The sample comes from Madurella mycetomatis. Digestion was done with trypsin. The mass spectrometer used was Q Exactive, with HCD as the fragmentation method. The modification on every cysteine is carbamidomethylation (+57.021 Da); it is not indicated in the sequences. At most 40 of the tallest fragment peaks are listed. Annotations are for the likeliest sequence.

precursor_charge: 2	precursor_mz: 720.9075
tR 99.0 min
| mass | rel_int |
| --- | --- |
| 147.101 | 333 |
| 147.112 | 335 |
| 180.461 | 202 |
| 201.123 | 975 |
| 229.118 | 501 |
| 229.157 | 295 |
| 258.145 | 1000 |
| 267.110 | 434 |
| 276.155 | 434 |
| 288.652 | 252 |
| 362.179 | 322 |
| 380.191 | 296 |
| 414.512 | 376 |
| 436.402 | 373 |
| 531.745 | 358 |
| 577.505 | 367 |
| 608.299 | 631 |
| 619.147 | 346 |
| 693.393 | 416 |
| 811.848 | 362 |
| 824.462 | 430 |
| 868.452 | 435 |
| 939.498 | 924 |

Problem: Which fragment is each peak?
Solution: 147.112 = y1 +K; 276.155 = y2 +E; 229.118 = b2 +DL; 608.299 = b5 +LEH; 868.452 = b7 +LF; 939.498 = b8 +A; 258.145 = y2-H2O; 201.123 = a2; 267.110 = int EH; 362.179 = int LEH-H2O; 380.191 = int LEH

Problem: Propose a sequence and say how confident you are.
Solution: DLLEHLFALIEK, high, 99%